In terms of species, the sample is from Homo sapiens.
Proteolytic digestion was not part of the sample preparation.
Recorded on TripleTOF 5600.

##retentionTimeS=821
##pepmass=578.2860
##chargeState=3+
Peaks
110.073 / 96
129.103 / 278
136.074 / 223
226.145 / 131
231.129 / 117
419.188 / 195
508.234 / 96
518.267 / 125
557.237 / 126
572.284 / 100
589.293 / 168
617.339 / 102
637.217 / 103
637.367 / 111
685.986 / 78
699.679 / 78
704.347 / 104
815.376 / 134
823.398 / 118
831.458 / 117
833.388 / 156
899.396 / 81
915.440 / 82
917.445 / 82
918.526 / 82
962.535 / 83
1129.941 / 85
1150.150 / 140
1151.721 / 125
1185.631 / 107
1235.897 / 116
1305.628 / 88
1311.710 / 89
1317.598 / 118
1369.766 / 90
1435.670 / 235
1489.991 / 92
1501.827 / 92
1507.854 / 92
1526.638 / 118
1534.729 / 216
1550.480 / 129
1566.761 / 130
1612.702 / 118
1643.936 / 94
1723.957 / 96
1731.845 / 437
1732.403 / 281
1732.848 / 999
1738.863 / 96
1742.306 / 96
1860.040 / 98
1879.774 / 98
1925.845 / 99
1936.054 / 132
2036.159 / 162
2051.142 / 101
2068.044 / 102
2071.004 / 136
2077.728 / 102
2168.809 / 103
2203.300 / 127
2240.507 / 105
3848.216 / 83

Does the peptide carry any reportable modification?
Yes, oxidation on M8.

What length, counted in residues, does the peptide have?
A total of 15 residues.

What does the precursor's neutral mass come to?
1731.836 Da, where the mass equals 3 times (m/z − 1.00728).

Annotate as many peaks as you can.
* 419.188 = y3
* 518.267 = y4
* 572.284 = precursor-18(3+)
* 589.293 = y5
* 637.367 = b6-17
* 704.347 = y6
* 815.376 = y7-18
* 833.388 = y7
* 1435.670 = y12
* 1534.729 = y13
* 1732.848 = precursor

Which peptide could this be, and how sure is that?
TPVIKDVM[+15.9949]EDAVEDR, high